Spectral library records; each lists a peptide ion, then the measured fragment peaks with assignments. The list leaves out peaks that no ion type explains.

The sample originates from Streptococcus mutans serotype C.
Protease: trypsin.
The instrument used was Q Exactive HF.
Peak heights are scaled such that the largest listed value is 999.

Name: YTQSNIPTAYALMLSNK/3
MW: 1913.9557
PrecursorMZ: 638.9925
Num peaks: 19
136.076 999 Imm-Y
181.098 226 internal PT-H2O
199.107 74 internal PT
202.083 86 internal SN
207.113 108 internal AY-CO
235.109 95 internal AY
237.124 97 a2
261.155 123 y2
348.189 368 y3
375.166 101 b3-H2O
461.272 359 y4
592.313 389 y5
689.337 73 b6-H2O
690.312 108 b6-NH3
705.400 390 y6
707.341 241 b6
776.430 280 y7
939.499 93 y8
1010.533 83 y9
Confidence: 0.99

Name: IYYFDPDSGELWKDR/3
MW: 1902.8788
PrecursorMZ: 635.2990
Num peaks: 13
136.076 999 Imm-Y
175.119 83 y1
213.086 47 internal DP
249.159 461 a2
277.155 146 b2
283.143 216 internal YF-CO
311.140 43 internal YF
495.754 69 y8^2
601.792 327 y10^2
717.404 63 y5
1105.526 75 y9
1202.586 363 y10
1317.605 54 y11
Confidence: 0.99